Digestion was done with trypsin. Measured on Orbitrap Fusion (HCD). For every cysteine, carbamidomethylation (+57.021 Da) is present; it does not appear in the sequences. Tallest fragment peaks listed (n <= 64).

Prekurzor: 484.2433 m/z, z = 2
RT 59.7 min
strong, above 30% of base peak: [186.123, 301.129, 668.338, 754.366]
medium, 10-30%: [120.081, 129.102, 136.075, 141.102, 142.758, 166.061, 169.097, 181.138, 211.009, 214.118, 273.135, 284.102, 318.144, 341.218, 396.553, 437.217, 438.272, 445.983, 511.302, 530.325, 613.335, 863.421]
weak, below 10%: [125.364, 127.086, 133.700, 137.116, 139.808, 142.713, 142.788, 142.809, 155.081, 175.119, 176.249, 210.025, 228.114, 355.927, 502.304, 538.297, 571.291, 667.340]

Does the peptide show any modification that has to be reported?
Yes: a heavy SILAC label on R8.

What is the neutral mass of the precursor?
966.472 Da [(m/z − 1.00728) × 2].

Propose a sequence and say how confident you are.
NVSEELDR(+6.02)
Estimated probability: 98%
Lower-ranked matches: none

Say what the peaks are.
181.138 [y1], 186.123 [a2], 214.118 [b2], 538.297 [y4], 667.340 [y5], 754.366 [y6]

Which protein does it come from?
Splicing factor 3B subunit 3 (SF3B3, Q15393), residues 1192 to 1199.

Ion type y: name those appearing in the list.
y1, y4, y5 and y6.